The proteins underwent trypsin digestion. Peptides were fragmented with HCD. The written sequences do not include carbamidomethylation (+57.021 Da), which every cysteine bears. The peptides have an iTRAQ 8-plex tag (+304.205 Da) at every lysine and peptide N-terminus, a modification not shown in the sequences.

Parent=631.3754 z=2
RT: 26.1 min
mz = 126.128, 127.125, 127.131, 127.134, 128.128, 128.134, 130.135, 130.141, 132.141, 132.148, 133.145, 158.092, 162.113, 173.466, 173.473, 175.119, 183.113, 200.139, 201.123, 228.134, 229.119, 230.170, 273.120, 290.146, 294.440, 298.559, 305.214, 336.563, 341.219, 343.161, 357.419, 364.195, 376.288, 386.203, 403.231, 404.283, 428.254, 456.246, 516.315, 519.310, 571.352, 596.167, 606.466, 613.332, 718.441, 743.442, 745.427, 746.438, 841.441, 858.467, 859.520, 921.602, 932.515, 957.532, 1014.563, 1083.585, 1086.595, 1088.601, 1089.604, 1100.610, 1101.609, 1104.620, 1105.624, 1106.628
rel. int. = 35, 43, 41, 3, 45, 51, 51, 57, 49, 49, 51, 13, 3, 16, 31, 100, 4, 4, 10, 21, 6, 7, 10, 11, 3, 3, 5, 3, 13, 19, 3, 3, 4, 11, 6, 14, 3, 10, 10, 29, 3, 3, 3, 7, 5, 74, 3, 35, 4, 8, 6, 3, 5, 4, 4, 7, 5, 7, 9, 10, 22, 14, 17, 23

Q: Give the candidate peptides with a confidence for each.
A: VDLNILDR [99%]

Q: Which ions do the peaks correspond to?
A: {"y1": 175.119, "y2": 290.146, "y3": 403.231, "y4": 516.315, "y6": 743.442, "y7": 858.467, "b1": 404.283, "b2": 519.310, "b4": 746.438, "b5": 859.520, "y1-NH3": 158.092, "y2-NH3": 273.120, "y3-NH3": 386.203, "y5-NH3": 613.332, "y7-NH3": 841.441, "a1": 376.288, "a4": 718.441, "int(LNI)": 341.219, "int(DLN)": 343.161, "int(DLNI)": 456.246, "cleaved tag": 305.214}

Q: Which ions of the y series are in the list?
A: y1, y2, y3, y4, y6 and y7.

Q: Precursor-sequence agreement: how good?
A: The error is +1.4 ppm, given a calculated m/z of 631.3745.